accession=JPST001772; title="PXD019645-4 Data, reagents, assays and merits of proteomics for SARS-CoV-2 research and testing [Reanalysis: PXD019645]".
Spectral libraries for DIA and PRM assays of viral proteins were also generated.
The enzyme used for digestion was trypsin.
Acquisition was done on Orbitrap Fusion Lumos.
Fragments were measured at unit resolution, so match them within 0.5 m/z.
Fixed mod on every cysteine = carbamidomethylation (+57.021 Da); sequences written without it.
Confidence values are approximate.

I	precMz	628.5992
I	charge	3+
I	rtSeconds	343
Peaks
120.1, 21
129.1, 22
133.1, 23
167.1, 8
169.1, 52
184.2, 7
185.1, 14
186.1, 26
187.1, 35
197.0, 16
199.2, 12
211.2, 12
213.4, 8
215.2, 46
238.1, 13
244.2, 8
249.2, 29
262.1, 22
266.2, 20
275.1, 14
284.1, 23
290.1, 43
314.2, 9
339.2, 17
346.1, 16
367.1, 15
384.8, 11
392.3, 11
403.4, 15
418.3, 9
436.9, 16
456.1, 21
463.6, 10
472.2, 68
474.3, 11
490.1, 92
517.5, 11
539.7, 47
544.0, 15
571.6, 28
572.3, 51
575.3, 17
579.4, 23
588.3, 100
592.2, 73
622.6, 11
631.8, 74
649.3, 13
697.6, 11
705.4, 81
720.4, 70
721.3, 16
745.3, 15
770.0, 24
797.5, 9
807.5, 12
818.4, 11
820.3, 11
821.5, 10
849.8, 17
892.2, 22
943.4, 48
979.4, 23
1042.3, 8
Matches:
  ANCEFSPVSGDKPCCR 99%
Mods: only the fixed ones
Precursor mass error: -0.1 ppm
Matched intensity: 44%
Bonds covered: 10 of 15
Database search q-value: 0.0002
Measured neutral mass: 1882.776 Da
Stretches of unproven order: A1-N2, S9-G10, P13-R16
Annotation: immonium F at 120.1, b2 at 186.1, b3 at 346.1, y6 2+ at 418.3, y8 2+ at 490.1, y9 2+ at 539.7, y10-H2O 2+ at 579.4, y10 2+ at 588.3, y4 at 592.2, y11 2+ at 631.8, y12 2+ at 705.4, y5 at 720.4, y5 13C at 721.3, y13 2+ at 770.0, y6-NH3 at 818.4, y14 2+ at 849.8, y8 at 979.4